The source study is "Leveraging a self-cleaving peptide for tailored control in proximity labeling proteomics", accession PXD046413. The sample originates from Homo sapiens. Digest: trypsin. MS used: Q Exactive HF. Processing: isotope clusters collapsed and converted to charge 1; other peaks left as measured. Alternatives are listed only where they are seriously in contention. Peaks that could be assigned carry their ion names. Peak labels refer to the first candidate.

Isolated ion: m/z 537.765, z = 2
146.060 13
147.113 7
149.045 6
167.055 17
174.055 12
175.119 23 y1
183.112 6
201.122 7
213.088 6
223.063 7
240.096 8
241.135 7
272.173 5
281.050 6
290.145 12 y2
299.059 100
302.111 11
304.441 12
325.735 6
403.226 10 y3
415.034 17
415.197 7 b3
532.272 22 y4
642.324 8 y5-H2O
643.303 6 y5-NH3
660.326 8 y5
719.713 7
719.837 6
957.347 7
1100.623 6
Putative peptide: EREQEIDR
Assignment confidence: 0.99
Mods: none
Molecular formula: C42H71N15O18
Calculated monoisotopic mass: 1073.5102 Da
Intensity explained: 26%
Bonds covered: 5 of 7
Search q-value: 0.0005
Protein match: Programmed cell death protein 7 (PDCD7, Q8N8D1)
Protein positions: 269-276
Species: Homo sapiens